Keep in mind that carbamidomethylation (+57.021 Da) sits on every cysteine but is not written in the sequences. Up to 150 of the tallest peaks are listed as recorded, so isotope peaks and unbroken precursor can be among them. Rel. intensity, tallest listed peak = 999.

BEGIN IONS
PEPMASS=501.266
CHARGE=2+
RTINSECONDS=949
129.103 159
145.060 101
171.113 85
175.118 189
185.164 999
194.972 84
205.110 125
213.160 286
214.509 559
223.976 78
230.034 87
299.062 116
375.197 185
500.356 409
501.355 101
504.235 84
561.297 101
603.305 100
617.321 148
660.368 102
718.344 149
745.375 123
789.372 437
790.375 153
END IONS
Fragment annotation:
y4	375.197
y5	504.235
y6	603.305
y7	718.344
y8	789.372
b2	213.160
y1-H2O	129.103
a2	185.164
internal VA	171.113
y8 iso1	790.375
Call: LVADVEGGNK, firm
Formula: C42H72N12O16 | Bond coverage: 5 of 9 | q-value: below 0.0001 | Source protein: Ketol-acid reductoisomerase (NADP(+)) (ilvC, P9WKJ7)

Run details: Organism: Mycobacterium tuberculosis. For digestion, trypsin was used. Instrument: Q Exactive.